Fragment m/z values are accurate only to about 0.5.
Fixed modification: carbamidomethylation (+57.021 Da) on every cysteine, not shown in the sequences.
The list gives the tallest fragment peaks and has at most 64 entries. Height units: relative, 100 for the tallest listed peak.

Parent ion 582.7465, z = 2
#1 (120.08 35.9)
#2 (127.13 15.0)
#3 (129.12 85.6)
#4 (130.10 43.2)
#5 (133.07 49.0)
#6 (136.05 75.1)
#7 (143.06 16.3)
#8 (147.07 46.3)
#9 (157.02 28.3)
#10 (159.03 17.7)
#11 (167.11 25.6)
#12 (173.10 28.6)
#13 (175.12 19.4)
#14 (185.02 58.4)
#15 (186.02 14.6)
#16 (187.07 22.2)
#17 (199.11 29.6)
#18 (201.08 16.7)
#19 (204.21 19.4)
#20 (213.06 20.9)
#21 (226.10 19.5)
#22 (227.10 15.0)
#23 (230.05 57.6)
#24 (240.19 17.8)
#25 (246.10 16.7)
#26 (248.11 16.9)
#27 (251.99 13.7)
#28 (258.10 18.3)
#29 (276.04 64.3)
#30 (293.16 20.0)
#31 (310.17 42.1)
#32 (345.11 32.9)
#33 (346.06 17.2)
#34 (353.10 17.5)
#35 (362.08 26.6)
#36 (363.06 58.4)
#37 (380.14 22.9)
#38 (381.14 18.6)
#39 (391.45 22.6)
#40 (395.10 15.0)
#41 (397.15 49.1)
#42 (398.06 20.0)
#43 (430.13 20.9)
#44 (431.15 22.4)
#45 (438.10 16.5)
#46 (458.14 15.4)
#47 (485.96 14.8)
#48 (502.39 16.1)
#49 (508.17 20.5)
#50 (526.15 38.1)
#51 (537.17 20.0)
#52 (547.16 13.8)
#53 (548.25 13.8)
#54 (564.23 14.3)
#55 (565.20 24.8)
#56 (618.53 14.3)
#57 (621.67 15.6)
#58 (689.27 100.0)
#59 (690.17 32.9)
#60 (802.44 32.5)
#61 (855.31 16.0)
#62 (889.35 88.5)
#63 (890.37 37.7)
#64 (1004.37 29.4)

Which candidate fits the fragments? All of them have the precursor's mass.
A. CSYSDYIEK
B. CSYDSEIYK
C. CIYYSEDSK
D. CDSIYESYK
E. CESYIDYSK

Choice D, CDSIYESYK.

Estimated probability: 99%
Peak annotations:
y5: 689.27
y7: 889.35
y1-H2O: 129.12
imm. Y: 136.05
b2: 276.04
b3: 363.06
y3: 397.15
a1: 133.07
y1: 147.07
y2: 310.17
y4: 526.15
y7 isotope: 890.37
y5++ or b3-H2O: 345.11
y5 isotope: 690.17
y6: 802.44
y8: 1004.37
y3-NH3: 380.14
y4-H2O: 508.17
b2-H2O: 258.10
a2: 248.11
b7: 855.31
b4-H2O: 458.14